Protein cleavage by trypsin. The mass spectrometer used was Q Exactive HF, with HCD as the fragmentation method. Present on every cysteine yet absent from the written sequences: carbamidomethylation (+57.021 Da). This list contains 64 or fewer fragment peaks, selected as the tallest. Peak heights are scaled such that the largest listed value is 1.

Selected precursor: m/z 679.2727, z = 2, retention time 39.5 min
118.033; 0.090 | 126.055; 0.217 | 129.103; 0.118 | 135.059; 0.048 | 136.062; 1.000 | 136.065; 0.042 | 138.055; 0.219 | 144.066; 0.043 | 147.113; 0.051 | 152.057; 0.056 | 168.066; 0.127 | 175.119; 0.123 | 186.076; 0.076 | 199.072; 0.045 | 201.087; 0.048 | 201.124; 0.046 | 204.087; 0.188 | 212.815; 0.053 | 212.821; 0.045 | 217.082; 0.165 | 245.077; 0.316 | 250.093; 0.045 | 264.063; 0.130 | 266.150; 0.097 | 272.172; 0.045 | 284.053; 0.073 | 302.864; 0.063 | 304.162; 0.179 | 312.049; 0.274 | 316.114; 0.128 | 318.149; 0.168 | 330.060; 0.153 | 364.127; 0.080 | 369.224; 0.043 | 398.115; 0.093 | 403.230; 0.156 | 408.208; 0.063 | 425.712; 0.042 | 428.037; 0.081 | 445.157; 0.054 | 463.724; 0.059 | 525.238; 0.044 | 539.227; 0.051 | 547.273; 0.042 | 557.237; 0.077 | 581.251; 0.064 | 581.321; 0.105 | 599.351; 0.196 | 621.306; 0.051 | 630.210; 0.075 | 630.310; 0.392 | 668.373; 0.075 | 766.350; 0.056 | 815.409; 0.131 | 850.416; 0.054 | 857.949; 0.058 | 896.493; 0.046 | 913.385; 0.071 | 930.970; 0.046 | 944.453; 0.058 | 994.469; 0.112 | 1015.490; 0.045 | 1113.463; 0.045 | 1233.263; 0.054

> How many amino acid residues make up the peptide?
It has 11 residues.

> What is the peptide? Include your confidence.
DEAEM[Oxidation]S[Phospho]PVVER
Posterior probability: 99%

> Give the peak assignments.
y1 175.119 | a2 217.082 | b2 245.077 | y2 304.162 | b3 316.114 | S[Phospho]PV internal 364.127 | y3 403.230 | y7-H3PO4++ 408.208 | b4 445.157 | y9-CH4SO++ 525.238 | y9++ 557.237 | y5 599.351 | y6-H3PO4 668.373 | y6 766.350 | y7-H3PO4 815.409 | y7 913.385 | y8-H3PO4 944.453 | y9-H3PO4 1015.490 | y9 1113.463

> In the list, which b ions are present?
b2, b3 and b4.

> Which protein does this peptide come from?
Paralemmin-3 (PALM3, A6NDB9), residues 415 to 425.